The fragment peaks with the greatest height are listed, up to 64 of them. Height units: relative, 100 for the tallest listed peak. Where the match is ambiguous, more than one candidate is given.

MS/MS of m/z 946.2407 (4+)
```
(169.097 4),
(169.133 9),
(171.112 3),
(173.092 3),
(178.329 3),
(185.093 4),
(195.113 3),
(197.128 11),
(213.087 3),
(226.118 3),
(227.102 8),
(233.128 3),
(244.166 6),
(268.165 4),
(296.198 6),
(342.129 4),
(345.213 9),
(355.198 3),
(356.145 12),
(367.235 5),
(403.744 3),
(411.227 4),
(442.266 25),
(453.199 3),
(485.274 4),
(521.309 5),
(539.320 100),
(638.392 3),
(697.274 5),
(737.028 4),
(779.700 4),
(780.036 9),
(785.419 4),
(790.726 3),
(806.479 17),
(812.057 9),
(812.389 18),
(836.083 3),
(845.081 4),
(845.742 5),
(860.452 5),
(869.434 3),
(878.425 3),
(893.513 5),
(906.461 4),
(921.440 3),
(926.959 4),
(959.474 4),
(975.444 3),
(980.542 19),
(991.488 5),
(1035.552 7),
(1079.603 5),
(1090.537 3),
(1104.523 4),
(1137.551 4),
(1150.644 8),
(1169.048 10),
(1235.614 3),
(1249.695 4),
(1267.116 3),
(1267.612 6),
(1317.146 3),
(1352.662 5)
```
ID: KLQDVFEMRFAKM(ox)PDEPEEPVVAVSSPAVPPPTK
Conf.: 55%
Alternatives: KLQDVFEM(ox)RFAKMPDEPEEPVVAVSSPAVPPPTK [45%]
The doubt is over which residue is modified.
Protein's organism: Homo sapiens
Observed mass: 3780.934 Da
Fragment matches, taking the likeliest candidate: 539.320: y5+, 442.266: y4+, 980.542: y10+, 812.389: b13-NH3++, 806.479: y8+, 356.145: internal-EPE, 197.128: internal-PV, 1169.048: b19++, 812.057: b20+++, 780.036: b19+++ isotope, 169.133: internal-PV-CO, 345.213: y3+, 1150.644: y12+, 227.102: internal-EP, 296.198: internal-PVV, 1267.612: b21++ isotope, 367.235: internal-PVVA, 991.488: b8+, 893.513: y9+, 521.309: y5-H2O+, 1079.603: y11+, 860.452: b7+, 169.097: internal-PA, 779.700: b19+++, 1249.695: y13+, 1104.523: b18++, 342.129: internal-PDE, 845.081: b21+++, 185.093: internal-SP, 268.165: internal-PAV, 485.274: b4+, 926.959: b15++, 638.392: y6+, 403.744: y8++, 195.113: internal-PP, 453.199: internal-PEEP, 171.112: internal-VA, 869.434: b14++, 1235.614: y24-H2O++, 355.198: internal-SPAV, 213.087: internal-PD, 1267.116: b21++

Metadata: This sample is of Homo sapiens origin. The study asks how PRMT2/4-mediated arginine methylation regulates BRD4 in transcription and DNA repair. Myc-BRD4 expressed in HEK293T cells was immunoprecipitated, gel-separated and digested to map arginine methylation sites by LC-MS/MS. For digestion, trypsin was used. Instrument: Orbitrap Fusion Lumos, HCD.